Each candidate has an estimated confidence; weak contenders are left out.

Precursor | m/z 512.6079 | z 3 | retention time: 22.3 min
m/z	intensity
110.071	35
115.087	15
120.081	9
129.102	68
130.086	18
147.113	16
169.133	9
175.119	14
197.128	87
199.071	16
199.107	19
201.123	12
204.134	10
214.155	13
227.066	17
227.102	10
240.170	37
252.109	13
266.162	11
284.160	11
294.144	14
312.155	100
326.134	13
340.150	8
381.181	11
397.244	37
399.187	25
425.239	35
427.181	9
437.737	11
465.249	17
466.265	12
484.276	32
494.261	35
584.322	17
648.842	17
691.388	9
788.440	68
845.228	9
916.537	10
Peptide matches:
1. AAPEGGHKPNALFAR (high)
Modifications: none | Elemental formula: C68H106N22O19 | Mass error: +0.9 ppm | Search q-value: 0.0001 | Protein: Multidrug resistance protein MdtF (mdtF, Q8X3J5) | Residues: 499-513 | Residues whose order the peaks leave open: G5-H7, N10-A14
Ions assigned:
110.071	35	imm. H
115.087	15	a2
120.081	9	imm. F
129.102	68	unassigned
130.086	18	unassigned
147.113	16	unassigned
169.133	9	unassigned
175.119	14	y1
197.128	87	unassigned
199.071	16	unassigned
199.107	19	unassigned
201.123	12	unassigned
204.134	10	unassigned
214.155	13	unassigned
227.066	17	unassigned
227.102	10	unassigned
240.170	37	unassigned
252.109	13	internal-GGH
266.162	11	unassigned
284.160	11	unassigned
294.144	14	unassigned
312.155	100	unassigned
326.134	13	unassigned
340.150	8	unassigned
381.181	11	unassigned
397.244	37	unassigned
399.187	25	unassigned
425.239	35	unassigned
427.181	9	unassigned
437.737	11	unassigned
465.249	17	y13+++
466.265	12	unassigned
484.276	32	unassigned
494.261	35	unassigned
584.322	17	y11++
648.842	17	y12++
691.388	9	y6
788.440	68	y7
845.228	9	unassigned
916.537	10	y8

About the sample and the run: Derived from Escherichia coli. enzyme=trypsin. Instrument: Q Exactive (fragmentation by HCD).